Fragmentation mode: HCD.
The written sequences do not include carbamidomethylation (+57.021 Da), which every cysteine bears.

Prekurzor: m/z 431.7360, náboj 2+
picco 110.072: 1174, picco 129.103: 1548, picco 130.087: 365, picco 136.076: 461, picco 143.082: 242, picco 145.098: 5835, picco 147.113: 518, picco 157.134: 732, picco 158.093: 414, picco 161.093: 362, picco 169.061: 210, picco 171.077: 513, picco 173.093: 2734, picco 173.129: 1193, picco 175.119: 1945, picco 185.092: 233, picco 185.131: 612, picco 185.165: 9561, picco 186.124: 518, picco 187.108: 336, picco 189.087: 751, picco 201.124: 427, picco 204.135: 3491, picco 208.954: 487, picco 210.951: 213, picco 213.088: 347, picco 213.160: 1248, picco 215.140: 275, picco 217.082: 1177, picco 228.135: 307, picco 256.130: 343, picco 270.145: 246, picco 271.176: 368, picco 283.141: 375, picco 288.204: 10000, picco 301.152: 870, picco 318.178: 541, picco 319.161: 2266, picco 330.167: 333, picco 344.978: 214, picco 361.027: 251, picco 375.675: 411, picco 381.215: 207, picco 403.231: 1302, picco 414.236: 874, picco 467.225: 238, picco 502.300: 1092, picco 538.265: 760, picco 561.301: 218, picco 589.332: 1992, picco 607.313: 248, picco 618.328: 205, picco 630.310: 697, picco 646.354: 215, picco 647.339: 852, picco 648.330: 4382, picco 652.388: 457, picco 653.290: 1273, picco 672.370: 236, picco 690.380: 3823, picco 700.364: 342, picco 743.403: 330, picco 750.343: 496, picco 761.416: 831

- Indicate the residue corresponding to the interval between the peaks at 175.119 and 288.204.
  The residue mass of leucine or isoleucine (L/I) is 113.084, which matches the gap of 113.085.

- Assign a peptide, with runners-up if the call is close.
  TATSVDLR
Chance of being right: 99%

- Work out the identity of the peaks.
  175.119: y(1); 288.204: y(2); 403.231: y(3); 502.300: y(4); 589.332: y(5); 690.380: y(6); 761.416: y(7); 381.215: y(7)^2+; 173.093: b(2); 158.093: y(1)-17; 271.176: y(2)-17; 672.370: y(6)-18; 743.403: y(7)-18; 256.130: b(3)-18; 145.098: a(2); 161.093: internal-TS-28; 171.077: internal-TS-18; 187.108: internal-SV; 189.087: internal-TS

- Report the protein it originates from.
  T-complex protein 1 subunit delta (CCT4, P50991), residues 199 to 206.